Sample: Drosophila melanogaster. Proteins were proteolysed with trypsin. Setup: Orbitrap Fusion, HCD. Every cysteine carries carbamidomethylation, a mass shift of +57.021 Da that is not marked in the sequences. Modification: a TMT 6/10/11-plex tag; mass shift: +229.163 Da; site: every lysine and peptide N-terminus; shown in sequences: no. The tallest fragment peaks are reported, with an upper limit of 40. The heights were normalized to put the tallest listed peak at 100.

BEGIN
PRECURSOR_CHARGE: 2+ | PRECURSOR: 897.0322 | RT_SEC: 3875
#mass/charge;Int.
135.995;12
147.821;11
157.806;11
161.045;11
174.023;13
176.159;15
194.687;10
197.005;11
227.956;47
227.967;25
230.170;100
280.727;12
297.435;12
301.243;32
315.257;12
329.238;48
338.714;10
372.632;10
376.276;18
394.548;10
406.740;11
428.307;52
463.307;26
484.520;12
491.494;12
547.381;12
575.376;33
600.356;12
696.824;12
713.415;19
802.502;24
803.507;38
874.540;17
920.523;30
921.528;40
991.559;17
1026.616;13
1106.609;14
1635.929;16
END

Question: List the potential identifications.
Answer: VVFINAPTSTASK
ID confidence: 0.99

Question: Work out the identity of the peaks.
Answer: tag ion at 230.170, a(1) at 301.243, b(1) at 329.238, y(1) at 376.276, b(2) at 428.307, y(2) at 463.307, a(3) at 547.381, b(3) at 575.376, b(5) at 802.502, y(7) at 920.523, y(8) at 991.559

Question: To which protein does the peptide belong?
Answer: IP11207p (TwdlX, Q8IR11), residues 180 to 192.